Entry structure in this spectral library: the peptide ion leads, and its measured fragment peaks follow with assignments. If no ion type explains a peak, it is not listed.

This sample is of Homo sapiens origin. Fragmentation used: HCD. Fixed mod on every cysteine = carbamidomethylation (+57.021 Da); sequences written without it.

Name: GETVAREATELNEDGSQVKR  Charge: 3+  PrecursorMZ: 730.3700
159.078|0.078 (a2+)
175.121|0.411 (y1+)
187.073|0.174 (b2+)
216.100|0.178 (internal SQ)
228.136|0.120 (internal LN)
244.096|0.122 (internal NE)
270.111|0.066 (b3-H2O+)
288.121|0.193 (b3+)
303.217|0.055 (y2+)
337.703|0.288 (y6++)
395.218|0.067 (y7++)
402.285|0.073 (y3+)
513.752|0.205 (b10-H2O++)
514.247|0.060 (b10-NH3++)
516.761|0.175 (y9++)
522.756|0.161 (b10++)
530.345|0.061 (y4+)
573.302|0.207 (y10++)
629.308|0.055 (y11-NH3++)
674.401|0.562 (y6+)
724.370|0.258 (precursor-H2O+++)
724.695|0.357 (precursor-NH3+++)
789.430|0.713 (y7+)
814.410|0.212 (b8+)
893.440|0.073 (y16-NH3++)
897.448|0.059 (b9-H2O+)
901.963|0.067 (y16++)
918.472|0.439 (y8+)
993.509|0.055 (y18-NH3++)
1002.014|0.197 (y18++)
1015.493|0.175 (y9-NH3+)
1016.510|1.000 (a10+)
1032.517|0.573 (y9+)
1044.506|0.883 (b10+)
1145.593|0.136 (y10+)
1157.595|0.317 (b11+)
Reliability: 99%

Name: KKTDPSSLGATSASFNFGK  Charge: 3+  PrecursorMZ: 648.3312
120.081|0.098 (immonium F)
129.102|0.615 (b2++)
130.086|0.050 (y1-NH3+)
131.081|0.096 (internal SA-CO)
147.112|0.097 (y1+)
157.097|0.111 (internal PS-CO)
159.076|0.084 (internal SA)
161.092|0.089 (internal TS-CO)
167.081|0.117 (internal PS-H2O)
171.076|0.178 (internal TS-H2O)
171.112|0.049 (b3-NH3++)
173.128|0.176 (internal SL-CO)
185.092|0.211 (internal PS)
189.086|0.246 (internal TS)
199.070|0.134 (internal TD-H2O)
201.123|0.093 (internal SL)
204.134|0.314 (y2+)
217.080|0.251 (internal TD)
254.112|0.182 (internal PSS-H2O)
257.196|0.085 (b2+)
258.144|0.048 (internal SLG)
262.117|0.148 (internal FN)
272.123|0.086 (internal PSS)
349.149|0.074 (internal SFN)
351.201|0.411 (y3+)
448.217|0.159 (y4-NH3+)
465.243|0.357 (y4+)
473.270|0.292 (b4+)
493.269|0.106 (b10++)
595.290|0.101 (y5-NH3+)
612.309|0.391 (y5+)
682.313|0.091 (y6-NH3+)
699.343|1.000 (y6+)
726.374|0.120 (b7-H2O+)
744.384|0.260 (b7+)
770.379|0.862 (y7+)
857.411|0.814 (y8+)
914.499|0.173 (b9+)
958.459|0.453 (y9+)
985.527|0.189 (b10+)
1029.499|0.119 (y10+)
1068.512|0.218 (y11-H2O+)
1086.518|0.312 (y11+)
Reliability: 99%

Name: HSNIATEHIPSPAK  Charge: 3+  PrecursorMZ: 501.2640
129.101|0.379 (y1-H2O+)
130.085|0.253 (y1-NH3+)
141.103|0.062 (internal PA-CO)
147.113|0.320 (y1+)
157.098|0.059 (internal PS-CO)
167.082|0.075 (internal PS-H2O)
169.098|0.081 (internal PA)
185.092|0.129 (internal PS)
197.103|0.044 (a2+)
200.140|0.091 (y2-H2O+)
202.082|0.165 (internal SN)
218.150|0.176 (y2+)
223.156|0.120 (internal HI-CO)
225.098|0.214 (b2+)
251.150|0.091 (internal HI)
256.129|0.062 (internal SPA)
267.109|0.068 (internal EH)
297.193|0.071 (y3-H2O+)
315.168|0.063 (internal SNI)
315.203|0.972 (y3+)
321.131|0.044 (b3-H2O+)
339.142|0.133 (b3+)
353.182|0.167 (internal PSPA)
368.156|0.061 (internal TEH)
375.219|0.052 (y7++)
402.235|0.276 (y4+)
424.230|0.077 (a4+)
436.704|0.242 (b8-H2O++)
439.194|0.066 (internal ATEH)
445.710|0.748 (b8++)
452.225|0.266 (b4+)
481.242|0.045 (internal TEHI)
481.277|0.127 (y5-H2O+)
499.288|1.000 (y5+)
523.263|0.159 (b5+)
585.289|0.112 (b11-H2O++)
594.294|0.123 (b11++)
606.300|0.168 (b6-H2O+)
612.372|0.192 (y6+)
624.312|0.078 (b6+)
725.358|0.089 (a7+)
735.343|0.300 (b7-H2O+)
749.428|0.048 (y7+)
753.353|0.676 (b7+)
862.417|0.091 (a8+)
872.404|0.065 (b8-H2O+)
890.413|0.219 (b8+)
975.502|0.050 (a9+)
979.521|0.046 (y9+)
1003.494|0.066 (b9+)
1050.561|0.065 (y10+)
Reliability: 99%

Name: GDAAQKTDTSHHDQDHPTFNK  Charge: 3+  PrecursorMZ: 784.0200
101.071|0.201 (immonium Q)
110.071|0.505 (immonium H)
129.102|0.306 (y1-H2O+)
147.112|0.182 (y1+)
159.076|0.458 (internal DA-CO)
187.071|0.802 (internal DA)
200.103|0.144 (internal AQ)
258.108|0.302 (internal DAA)
261.156|0.436 (y2+)
408.223|0.269 (y3+)
496.176|0.135 (internal HDQD)
509.271|0.135 (y4+)
588.314|0.075 (y5-H2O+)
589.299|0.123 (y5-NH3+)
606.324|0.774 (y5+)
619.781|0.451 (y10++)
672.331|0.131 (b7+)
682.793|0.176 (b13++)
725.370|0.141 (y6-H2O+)
743.386|0.321 (y6+)
746.830|0.110 (b14++)
769.346|0.426 (b8-H2O+)
778.017|0.401 (precursor-H2O+++)
778.348|1.000 (precursor-NH3+++)
782.352|0.280 (y13++)
787.355|0.149 (b8+)
804.335|0.414 (b15++)
839.865|0.141 (y14++)
840.366|0.163 (y14++ 13C)
864.355|0.110 (b16-NH3++)
872.866|0.358 (b16++)
890.389|0.788 (y15++)
963.408|0.131 (b18-NH3++)
1084.494|0.137 (a11+)
1094.478|0.141 (b11-H2O+)
1101.495|0.354 (y9+)
1102.484|0.305 (b20++)
1112.498|0.297 (b11+)
1238.556|0.258 (y10+)
Reliability: 99%

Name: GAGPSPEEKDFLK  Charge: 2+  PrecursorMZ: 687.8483
120.081|0.036 (immonium F)
127.087|0.062 (internal GP-CO)
129.066|0.084 (b2+)
129.102|0.211 (y1-H2O+)
130.086|0.195 (y1-NH3+)
147.113|0.450 (y1+)
155.082|0.105 (internal GP)
157.097|0.081 (internal PS-CO)
185.092|0.134 (internal PS)
186.087|0.083 (b3+)
224.102|0.089 (internal GPS-H2O)
242.114|0.205 (internal GPS)
260.197|0.191 (y2+)
342.178|0.077 (a5+)
352.162|0.180 (b5-H2O+)
356.144|0.056 (internal PEE)
370.172|0.143 (b5+)
407.265|0.262 (y3+)
484.240|0.057 (internal PEEK)
494.262|0.059 (y8-H2O++)
503.265|0.460 (y8++)
522.292|0.118 (y4+)
537.777|0.059 (y9-H2O++)
546.782|0.106 (y9++)
586.302|0.078 (y10-H2O++)
595.308|0.396 (y10++)
599.265|0.081 (internal PEEKD)
614.815|0.108 (y11-H2O++)
623.819|0.987 (y11++)
650.394|0.124 (y5+)
659.332|0.111 (y12++)
678.839|0.130 (precursor-H2O++)
746.333|0.081 (internal PEEKDF)
779.426|0.134 (y6+)
908.471|0.094 (y7+)
968.435|0.165 (b10+)
1005.524|1.000 (y8+)
1092.561|0.227 (y9+)
1115.503|0.187 (b11+)
1189.604|0.097 (y10+)
1228.585|0.205 (b12+)
Reliability: 99%